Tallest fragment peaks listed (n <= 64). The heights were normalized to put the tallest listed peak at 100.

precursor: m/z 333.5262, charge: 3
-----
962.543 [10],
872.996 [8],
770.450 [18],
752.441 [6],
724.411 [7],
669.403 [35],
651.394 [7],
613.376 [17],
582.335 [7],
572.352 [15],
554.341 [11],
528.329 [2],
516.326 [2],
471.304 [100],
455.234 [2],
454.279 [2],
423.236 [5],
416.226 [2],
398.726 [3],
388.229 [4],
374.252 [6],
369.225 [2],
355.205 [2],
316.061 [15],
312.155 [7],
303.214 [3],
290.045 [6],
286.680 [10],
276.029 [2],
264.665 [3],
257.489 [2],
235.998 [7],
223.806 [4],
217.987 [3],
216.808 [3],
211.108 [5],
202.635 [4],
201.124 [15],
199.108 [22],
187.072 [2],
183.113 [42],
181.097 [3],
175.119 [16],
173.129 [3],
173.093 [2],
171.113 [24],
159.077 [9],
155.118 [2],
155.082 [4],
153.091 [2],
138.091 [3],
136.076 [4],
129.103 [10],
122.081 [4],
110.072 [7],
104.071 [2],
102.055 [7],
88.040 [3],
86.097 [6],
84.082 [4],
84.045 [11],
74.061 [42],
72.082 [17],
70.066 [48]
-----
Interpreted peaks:
m/z 175.12: y1 +R
m/z 303.21: y2 +K
m/z 374.25: y3 +A
m/z 471.30: y4 +P
m/z 572.35: y5 +T
m/z 286.68: y5++
m/z 669.40: y6 +P
m/z 223.81: y6+++
m/z 770.45: y7 +T
m/z 257.49: y7+++
m/z 454.28: y4-NH3
m/z 554.34: y5-H2O
m/z 651.39: y6-H2O
m/z 752.44: y7-H2O
m/z 211.11: b2-H2O
m/z 312.16: b3-H2O
m/z 102.06: a1
m/z 201.12: a2
m/z 171.11: internal TP-CO
m/z 181.10: internal TP-H2O
m/z 199.11: internal TP
m/z 70.07: immonium P
m/z 72.08: immonium V
m/z 74.06: immonium T
m/z 84.05: immonium E-H2O
m/z 84.08: immonium K-NH3
Match: EVTPTPAKR
Confidence: very strong
Modifications: none
Formula: C43H75N13O14
Calculated mass: 997.5556 Da
Precursor error: +1.1 ppm
Explained intensity: 67%
Cleavages seen: 7 of 8
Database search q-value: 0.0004
Protein: BCL-6 corepressor-like protein 1 (BCORL1, Q5H9F3)
Location: 1257-1265
Neutral mass: 997.557 Da

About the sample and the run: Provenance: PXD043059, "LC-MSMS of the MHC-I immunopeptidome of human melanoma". The material is from Homo sapiens. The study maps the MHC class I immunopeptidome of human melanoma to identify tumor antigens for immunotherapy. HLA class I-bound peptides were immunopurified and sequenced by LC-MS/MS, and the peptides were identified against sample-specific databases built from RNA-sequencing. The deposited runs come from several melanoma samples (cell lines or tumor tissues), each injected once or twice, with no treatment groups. Conditions of this sample: extract: MHC class I immunoprecipitated peptides. Which protease was used? None; the peptides were measured undigested. The instrument used was orbitrap.